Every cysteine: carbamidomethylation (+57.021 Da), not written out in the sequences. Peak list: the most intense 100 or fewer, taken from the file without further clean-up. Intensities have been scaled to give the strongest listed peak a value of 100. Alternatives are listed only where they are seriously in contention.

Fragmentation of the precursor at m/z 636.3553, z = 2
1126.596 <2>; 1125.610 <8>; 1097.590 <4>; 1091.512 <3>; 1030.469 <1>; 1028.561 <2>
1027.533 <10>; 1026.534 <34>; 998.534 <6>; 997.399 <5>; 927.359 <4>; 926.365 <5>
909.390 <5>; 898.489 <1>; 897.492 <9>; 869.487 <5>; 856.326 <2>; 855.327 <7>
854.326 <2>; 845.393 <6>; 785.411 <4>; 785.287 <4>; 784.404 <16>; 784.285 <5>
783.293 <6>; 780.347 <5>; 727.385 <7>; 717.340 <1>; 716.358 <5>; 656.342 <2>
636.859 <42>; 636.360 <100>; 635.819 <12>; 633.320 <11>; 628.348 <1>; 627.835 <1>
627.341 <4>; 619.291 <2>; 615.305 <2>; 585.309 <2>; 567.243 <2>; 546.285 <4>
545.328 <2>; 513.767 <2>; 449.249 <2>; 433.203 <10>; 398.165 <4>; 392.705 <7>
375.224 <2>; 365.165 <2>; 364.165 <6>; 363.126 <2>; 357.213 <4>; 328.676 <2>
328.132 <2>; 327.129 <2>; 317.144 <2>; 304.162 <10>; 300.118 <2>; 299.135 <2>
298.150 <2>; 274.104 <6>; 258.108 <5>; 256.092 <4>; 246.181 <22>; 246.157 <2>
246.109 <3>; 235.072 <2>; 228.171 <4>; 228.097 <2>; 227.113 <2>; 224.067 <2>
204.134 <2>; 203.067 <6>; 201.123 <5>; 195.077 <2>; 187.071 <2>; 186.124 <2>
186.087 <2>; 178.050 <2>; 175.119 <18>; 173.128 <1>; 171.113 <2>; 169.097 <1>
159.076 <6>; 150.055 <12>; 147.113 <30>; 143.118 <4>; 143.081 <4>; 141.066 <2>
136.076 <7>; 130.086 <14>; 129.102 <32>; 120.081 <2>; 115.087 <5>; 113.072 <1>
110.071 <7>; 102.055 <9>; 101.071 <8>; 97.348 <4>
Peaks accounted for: 147.113: y1 +K, 246.181: y2 +V, 375.224: y3 +E, 545.328: y5 +GL, 1028.561: y11, 585.309: b6, 656.342: b7 +A, 328.676: b7^2, 727.385: b8 +A, 784.404: b9 +G, 392.705: b9^2, 897.492: b10 +L, 449.249: b10^2, 1026.534: b11 +E, 513.767: b11^2, 1125.610: b12 +V, 129.102: y1-H2O, 130.086: y1-NH3, 228.171: y2-H2O, 357.213: y3-H2O, 227.113: b2-NH3, 298.150: b3-NH3, 628.348: a7, 998.534: a11, 627.341: prec-H2O^2, 627.835: prec-NH3^2, 636.360: prec^2, 101.071: immonium Q, 102.055: immonium E, 636.859: prec^2 isotope, 785.411: b9 isotope, 898.489: b10 isotope, 1027.533: b11 isotope
Proposed sequence: SRAAAQAAGLEVK
Conf.: confident
Formula: C53H94N18O18; Precursor error: -2.6 ppm; Matched intensity: 59%; Backbone bonds with an ion: 8 of 12; Source protein: Ketol-acid reductoisomerase (NADP(+)) (ilvC, Q2RIS6); Measured neutral mass: 1270.696 Da; Residues the ladder does not order: S1-R2, A3-Q6
Looks chimeric with: SDAAAAGCAMCGK, charge 2, m/z 635.26; its peaks: 203.067: b2, 204.134: y2, 274.104: b3, 364.165: y3, 783.293: y7, 854.326: y8

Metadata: Source organism: Moorella thermoacetica ATCC 39073. Experimental condition: strain: ATCC 39073; material: spores; treatment: sporulation at 55 °C; medium: meat liver agar; extract: total spore protein extract. The proteins underwent trypsin digestion. The measurements used Exactive Plus as the mass spectrometer and HCD for fragmentation.